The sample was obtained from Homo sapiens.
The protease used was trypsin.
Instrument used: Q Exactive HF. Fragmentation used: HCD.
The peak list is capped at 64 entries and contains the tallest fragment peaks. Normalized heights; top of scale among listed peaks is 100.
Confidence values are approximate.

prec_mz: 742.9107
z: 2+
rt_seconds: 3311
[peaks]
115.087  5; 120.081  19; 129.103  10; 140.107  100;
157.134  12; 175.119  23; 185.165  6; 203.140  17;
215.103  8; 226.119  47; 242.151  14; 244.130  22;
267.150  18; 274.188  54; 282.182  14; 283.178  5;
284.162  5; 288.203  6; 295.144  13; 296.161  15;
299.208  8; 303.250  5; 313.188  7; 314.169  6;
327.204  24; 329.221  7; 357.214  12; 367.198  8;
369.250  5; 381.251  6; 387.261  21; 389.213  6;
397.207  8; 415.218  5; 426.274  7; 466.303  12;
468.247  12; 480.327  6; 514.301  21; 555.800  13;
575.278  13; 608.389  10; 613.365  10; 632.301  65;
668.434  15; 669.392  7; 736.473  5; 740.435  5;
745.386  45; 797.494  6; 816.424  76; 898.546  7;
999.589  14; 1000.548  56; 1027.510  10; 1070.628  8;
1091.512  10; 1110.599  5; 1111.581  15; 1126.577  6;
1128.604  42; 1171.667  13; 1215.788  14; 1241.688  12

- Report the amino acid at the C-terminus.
  Arginine, R.

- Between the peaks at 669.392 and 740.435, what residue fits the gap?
  The gap amounts to 71.043; the matching residue is alanine (A) at residue mass 71.037.

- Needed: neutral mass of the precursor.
  1483.807 Da, calculated as (m/z − 1.00728) × 2.

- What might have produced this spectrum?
  GSVIQK[Propionyl]ALGGEDVR - 0.90

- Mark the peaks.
  y1	175.119
int DV	215.103
b3-18	226.119
int IQ	242.151
b3	244.130
y2	274.188
int QK[Propionyl]	313.188
a4	329.221
b4	357.214
int K[Propionyl]AL	369.250
y3	389.213
int IQK[Propionyl]	426.274
b5-17	468.247
y10-18^2	555.800
y5	575.278
y6	632.301
b6	669.392
b7	740.435
y7	745.386
y8	816.424
y9	1000.548
y10-18	1110.599
y10-17	1111.581
y10	1128.604
y11	1241.688

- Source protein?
  Alpha-2-HS-glycoprotein (AHSG, P12763, Bos taurus), residues 232 to 245.

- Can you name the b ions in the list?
  b3, b4, b6 and b7.

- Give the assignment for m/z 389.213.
  At m/z 389.213: y3, corresponding to the last 3 residues (DVR), charge 1+.

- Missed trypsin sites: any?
  None.